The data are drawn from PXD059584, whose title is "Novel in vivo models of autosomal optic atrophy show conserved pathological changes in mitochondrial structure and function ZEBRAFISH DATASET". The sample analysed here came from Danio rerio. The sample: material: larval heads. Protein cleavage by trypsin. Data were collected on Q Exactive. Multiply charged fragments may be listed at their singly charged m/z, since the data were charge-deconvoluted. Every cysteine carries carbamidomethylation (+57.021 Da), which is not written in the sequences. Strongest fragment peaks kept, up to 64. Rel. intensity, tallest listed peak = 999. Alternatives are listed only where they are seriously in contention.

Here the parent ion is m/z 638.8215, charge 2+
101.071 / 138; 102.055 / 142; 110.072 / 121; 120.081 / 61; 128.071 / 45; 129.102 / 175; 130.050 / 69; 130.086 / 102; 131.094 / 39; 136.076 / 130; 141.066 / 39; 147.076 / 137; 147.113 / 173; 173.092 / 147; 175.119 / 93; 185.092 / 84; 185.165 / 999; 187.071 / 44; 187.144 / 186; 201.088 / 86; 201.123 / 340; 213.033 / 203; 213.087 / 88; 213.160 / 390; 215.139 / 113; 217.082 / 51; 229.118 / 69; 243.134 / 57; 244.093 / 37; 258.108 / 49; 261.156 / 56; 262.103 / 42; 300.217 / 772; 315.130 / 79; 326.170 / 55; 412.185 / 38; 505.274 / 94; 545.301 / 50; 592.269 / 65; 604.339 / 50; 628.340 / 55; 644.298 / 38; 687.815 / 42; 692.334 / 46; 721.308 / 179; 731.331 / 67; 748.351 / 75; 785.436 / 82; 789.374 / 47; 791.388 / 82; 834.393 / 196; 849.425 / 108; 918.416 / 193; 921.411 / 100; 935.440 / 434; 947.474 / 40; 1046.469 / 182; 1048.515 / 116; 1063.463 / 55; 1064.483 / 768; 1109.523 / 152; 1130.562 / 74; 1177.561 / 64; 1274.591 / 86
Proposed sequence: VIETLERSSDQ
Est. probability: 0.99
Chemical formula: C52H89N15O22
Theoretical neutral mass: 1275.6307 Da
Precursor error: -1.7 ppm
Backbone bonds with an ion: 8 of 10
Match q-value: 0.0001
Taxon: Danio rerio
Explained peaks: a2 at 185.165, y9 at 1064.483, y8 at 935.440, b2 at 213.160, y7 at 834.393, y8-NH3 at 918.416, int TL-CO at 187.144, y9-H2O at 1046.469, y6 at 721.308, imm. E at 102.055, imm. Q at 101.071, y1 at 147.076, int TL at 215.139, b10 at 1130.562, y1-NH3 at 130.050, y5 at 592.269, y10 at 1177.561, int IE at 243.134, y2 at 262.103, y2-H2O at 244.093